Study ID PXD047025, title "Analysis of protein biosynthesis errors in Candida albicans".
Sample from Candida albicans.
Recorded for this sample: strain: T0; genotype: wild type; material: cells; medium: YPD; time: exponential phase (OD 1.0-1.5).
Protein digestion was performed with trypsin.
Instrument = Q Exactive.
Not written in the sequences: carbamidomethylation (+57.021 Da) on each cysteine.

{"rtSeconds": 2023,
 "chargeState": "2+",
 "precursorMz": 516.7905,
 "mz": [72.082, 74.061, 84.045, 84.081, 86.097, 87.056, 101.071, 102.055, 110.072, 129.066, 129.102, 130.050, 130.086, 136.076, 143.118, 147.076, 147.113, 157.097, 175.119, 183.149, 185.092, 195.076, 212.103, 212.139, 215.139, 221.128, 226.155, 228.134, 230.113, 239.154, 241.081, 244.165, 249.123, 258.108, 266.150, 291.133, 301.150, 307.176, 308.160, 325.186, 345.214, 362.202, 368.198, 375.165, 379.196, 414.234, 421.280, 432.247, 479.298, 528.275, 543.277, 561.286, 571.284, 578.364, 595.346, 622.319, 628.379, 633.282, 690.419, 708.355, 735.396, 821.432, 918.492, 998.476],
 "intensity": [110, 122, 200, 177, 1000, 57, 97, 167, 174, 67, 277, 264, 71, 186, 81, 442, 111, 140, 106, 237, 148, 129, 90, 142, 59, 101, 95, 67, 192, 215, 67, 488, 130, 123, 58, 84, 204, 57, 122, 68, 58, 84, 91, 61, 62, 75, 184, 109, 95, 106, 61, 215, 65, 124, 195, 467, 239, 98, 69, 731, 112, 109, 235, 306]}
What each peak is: y1 (147.113), y3 (362.202), y5 (622.319), y6 (735.396), b2 (185.092), y1-H2O (129.102), y1-NH3 (130.086), a2 (157.097), internal PYN (375.165), internal PILP (421.280), imm. T (74.061), imm. K-NH3 (84.081), imm. L/I (86.097), imm. N (87.056), imm. Y (136.076)
Interpretation: SPILPYNTK 0.99
Elemental formula: C48H77N11O14 | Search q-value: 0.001 | From protein: Proteasome assembly chaperone 2 (CAALFM_C207220WA, A0A1D8PHU2) | Residues: 95-103 | Taxon: Candida albicans
Apparently also in the isolation window: NPLFESTPK (2+), giving b2 (212.103), y2 (244.165), b3 (325.186), y3 (345.214), y4 (432.247), y5 (561.286), y6 (708.355), y8 (918.492)